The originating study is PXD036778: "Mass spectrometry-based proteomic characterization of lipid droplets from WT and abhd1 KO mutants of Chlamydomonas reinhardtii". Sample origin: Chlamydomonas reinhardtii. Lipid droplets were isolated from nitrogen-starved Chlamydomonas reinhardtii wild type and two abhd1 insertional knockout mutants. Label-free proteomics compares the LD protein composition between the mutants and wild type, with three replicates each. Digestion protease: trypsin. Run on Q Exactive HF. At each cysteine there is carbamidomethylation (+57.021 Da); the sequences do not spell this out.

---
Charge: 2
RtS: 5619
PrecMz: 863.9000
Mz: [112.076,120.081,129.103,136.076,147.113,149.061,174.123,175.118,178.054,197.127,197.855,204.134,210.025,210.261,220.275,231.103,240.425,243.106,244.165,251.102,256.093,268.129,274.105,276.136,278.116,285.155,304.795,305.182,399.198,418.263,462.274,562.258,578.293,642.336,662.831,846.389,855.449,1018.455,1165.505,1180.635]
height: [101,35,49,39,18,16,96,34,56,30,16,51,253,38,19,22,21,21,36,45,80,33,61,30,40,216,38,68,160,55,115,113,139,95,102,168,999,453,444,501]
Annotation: y8 1018.455, b2 285.155, b3 399.198, y5 578.293, b4 562.258, y3 305.182, y4 418.263, y2 204.134, a1 129.103, immonium Y 136.076, immonium F 120.081, b2-17 268.129, y1 147.113
Proposed peptides:
#1 K[Formyl]QNYFYYNCLTGK: fairly confident, 85%
Modified residues: formylation on K1
Molecular formula: C79H111N19O23S
Theoretical neutral mass: 1725.7821 Da
Protein match: Betaine lipid synthase (BTA1, Q6DN05)
Residues the ladder does not order: K1-Q2, Y6-N8